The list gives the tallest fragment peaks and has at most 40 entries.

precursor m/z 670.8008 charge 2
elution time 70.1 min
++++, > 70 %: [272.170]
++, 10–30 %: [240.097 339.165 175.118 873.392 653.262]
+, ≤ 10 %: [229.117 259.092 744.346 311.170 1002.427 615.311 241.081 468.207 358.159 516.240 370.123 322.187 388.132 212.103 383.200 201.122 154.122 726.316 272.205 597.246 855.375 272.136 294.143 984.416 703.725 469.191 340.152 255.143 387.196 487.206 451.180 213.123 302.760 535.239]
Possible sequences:
  (pyro)-QQVEEEVEDPR (99%)
Mods: cyclisation to pyroglutamate on the N-terminus
Elemental formula: C55H85N15O24
Mass error: -1.6 ppm
Matched intensity: 87%
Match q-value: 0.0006
Protein match: Plastid lipid-associated protein/fibrillin conserved domain-containing protein (CHLRE_07g325736v5, A0A2K3DJF7)
Protein positions: 359-369
Precursor neutral mass: 1339.587 Da
Order not shown by the fragments: Q1-Q2
Ion assignments: 175.118 = y1 | 201.122 = internal VE-CO | 212.103 = a2 | 229.117 = internal VE | 240.097 = b2 | 241.081 = internal EE-H2O | 255.143 = y2-NH3 | 259.092 = internal EE | 272.170 = y2 | 311.170 = a3 | 339.165 = b3 | 358.159 = internal VEE | 370.123 = internal EEE-H2O | 387.196 = y3 | 388.132 = internal EEE | 451.180 = b4-NH3 | 468.207 = b4 | 516.240 = y4 | 597.246 = b5 | 615.311 = y5 | 744.346 = y6 | 855.375 = y7-H2O | 873.392 = y7 | 984.416 = y8-H2O | 1002.427 = y8

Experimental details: This sample is of Chlamydomonas reinhardtii origin. Enzyme used for proteolysis: trypsin. Run on Q Exactive HF, fragmented with HCD.